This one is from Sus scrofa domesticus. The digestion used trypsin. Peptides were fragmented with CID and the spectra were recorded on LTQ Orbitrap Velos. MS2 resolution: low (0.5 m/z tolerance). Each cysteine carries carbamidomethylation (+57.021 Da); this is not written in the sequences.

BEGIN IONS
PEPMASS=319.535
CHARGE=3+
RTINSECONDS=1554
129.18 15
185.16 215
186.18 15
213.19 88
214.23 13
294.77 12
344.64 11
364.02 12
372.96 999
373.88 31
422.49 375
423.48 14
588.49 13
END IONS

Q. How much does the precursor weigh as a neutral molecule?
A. It comes to 955.583 Da, via (m/z − 1.00728) × 3.

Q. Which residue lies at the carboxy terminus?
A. R = arginine.

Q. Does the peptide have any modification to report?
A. No, there is none to report.

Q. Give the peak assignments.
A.
  372.96 y7^2+
  422.49 y8^2+
  213.19 b2
  185.16 b4^2+ or a2

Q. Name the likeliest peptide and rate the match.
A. IVGVGDKIR, firm, 99%

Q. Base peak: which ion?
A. The annotation at m/z 372.96 is y7^2+, which stands for the last 7 residues (GVGDKIR), charge 2+.

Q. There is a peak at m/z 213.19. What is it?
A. Ion: b2. m/z: 213.19. Corresponds to the first 2 residues (IV), charge 1+.